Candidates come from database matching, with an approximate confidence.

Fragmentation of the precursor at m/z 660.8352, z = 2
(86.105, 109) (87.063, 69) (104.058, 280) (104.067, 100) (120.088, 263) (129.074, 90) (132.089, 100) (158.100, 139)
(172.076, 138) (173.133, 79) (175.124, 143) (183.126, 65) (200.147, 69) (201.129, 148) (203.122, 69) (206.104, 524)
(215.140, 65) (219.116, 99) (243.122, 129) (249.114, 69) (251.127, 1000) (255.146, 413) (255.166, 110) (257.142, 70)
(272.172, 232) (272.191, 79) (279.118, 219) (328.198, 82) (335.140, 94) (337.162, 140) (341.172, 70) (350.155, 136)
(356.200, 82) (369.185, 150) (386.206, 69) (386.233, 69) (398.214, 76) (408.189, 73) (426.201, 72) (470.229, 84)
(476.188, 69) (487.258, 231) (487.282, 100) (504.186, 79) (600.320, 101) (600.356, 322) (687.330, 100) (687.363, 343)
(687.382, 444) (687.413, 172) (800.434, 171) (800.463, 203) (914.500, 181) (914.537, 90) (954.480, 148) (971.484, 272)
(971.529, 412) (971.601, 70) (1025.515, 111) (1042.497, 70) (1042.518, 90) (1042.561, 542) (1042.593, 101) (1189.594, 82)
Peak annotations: 175.124 y1 | 272.172 y2 | 386.206 y3 | 487.258 y4 | 600.356 y5 | 687.382 y6 | 800.463 y7 | 914.500 y8 | 971.529 y9 | 1042.561 y10 | 279.118 b2 | 350.155 b3 | 255.146 y2-NH3 | 369.185 y3-NH3 | 470.229 y4-NH3 | 954.480 y9-NH3 | 1025.515 y10-NH3 | 504.186 b5-NH3 | 251.127 a2 | 172.076 internal GN | 215.140 internal LT | 219.116 internal FA
Match: MFAGNLSLTNPR
Confidence: confident, 99%
Formula: C57H93N17O17S
Calculated mass: 1319.6656 Da
Error: -7.4 ppm
Explained intensity: 51%
Cleavages seen: 10 of 11
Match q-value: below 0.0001
Protein's organism: Helicobacter pylori
Neutral mass: 1319.656 Da
Stretches of unproven order: M1-F2

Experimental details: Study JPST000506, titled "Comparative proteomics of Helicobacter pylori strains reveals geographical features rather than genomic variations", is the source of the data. The sample: organism: Helicobacter pylori. enzyme=trypsin.